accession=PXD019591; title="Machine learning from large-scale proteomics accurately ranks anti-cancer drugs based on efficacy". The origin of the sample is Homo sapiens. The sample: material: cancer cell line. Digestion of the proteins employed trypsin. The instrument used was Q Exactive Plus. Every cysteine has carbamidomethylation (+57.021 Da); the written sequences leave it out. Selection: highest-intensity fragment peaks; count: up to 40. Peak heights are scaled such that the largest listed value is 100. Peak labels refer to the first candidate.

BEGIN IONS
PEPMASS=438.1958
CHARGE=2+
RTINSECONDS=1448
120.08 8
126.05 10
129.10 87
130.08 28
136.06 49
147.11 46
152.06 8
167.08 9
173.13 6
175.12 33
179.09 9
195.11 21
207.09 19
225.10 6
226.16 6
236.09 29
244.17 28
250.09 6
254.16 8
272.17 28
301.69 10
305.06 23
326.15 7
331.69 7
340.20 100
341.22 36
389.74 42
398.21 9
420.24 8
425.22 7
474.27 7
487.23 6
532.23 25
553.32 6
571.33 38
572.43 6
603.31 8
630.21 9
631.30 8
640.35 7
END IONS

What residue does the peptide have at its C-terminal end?
Lysine (K).

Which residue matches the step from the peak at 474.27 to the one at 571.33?
Taking the difference yields 97.06, in agreement with proline (P), residue mass 97.05.

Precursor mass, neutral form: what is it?
Subtract 1.00728 from the m/z and multiply the result by 2: 874.377 Da.

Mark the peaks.
147.11 y1 +K, 474.27 y4 +PMV, 571.33 y5 +P, 305.06 b2 +HS(ph), 250.09 b4++ +PP, 630.21 b5 +M, 129.10 y1-H2O, 130.08 y1-NH3, 640.35 y6-H3PO4, 207.09 b2-H3PO4, 532.23 b5-H3PO4, 631.30 b6-H3PO4, 326.15 PPM internal, 425.22 PPMV internal

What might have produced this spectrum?
HS(ph)PPMVK (99%)

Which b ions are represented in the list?
b2, b4 and b5.